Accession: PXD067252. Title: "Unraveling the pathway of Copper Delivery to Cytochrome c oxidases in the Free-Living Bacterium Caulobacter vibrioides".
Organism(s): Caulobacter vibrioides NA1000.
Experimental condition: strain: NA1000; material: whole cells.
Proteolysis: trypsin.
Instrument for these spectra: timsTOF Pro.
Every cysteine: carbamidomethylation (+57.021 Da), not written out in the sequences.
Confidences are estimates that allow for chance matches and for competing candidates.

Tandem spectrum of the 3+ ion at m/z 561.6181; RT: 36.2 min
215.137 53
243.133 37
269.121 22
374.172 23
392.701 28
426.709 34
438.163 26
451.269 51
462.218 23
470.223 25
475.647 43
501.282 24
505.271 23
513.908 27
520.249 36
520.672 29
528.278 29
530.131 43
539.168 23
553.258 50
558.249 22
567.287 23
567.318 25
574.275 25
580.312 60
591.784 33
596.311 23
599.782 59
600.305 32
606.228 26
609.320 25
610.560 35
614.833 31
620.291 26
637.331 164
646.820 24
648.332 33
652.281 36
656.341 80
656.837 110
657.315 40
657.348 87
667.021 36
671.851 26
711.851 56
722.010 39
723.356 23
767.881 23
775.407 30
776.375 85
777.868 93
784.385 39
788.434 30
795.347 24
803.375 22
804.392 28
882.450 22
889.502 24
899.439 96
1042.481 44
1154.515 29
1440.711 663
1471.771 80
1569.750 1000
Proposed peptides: {"IEEIREEFGEYLR": "99%"}
Modifications: none
Molecular formula: C75H115N19O25
Mass error: +0.8 ppm
Share of listed intensity explained: 62%
Bonds covered: 8 of 12
Species: Caulobacter vibrioides
Stretches of unproven order: I4-R5, Y11-R13
Fragment annotation:
y_12 1569.750
y_11 1440.711
y_5 637.331
y_10(2+) M+1 656.837
b_7 899.439
y_12-H2O(2+) 776.375
y_10(2+) 656.341
y_4 580.312
y_11-H2O(2+) 711.851
a_2 215.137
y_3 451.269
y_8 1042.481
y_6 784.385
b_2 243.133
int(EEIR) 528.278
y_6(2+) 392.701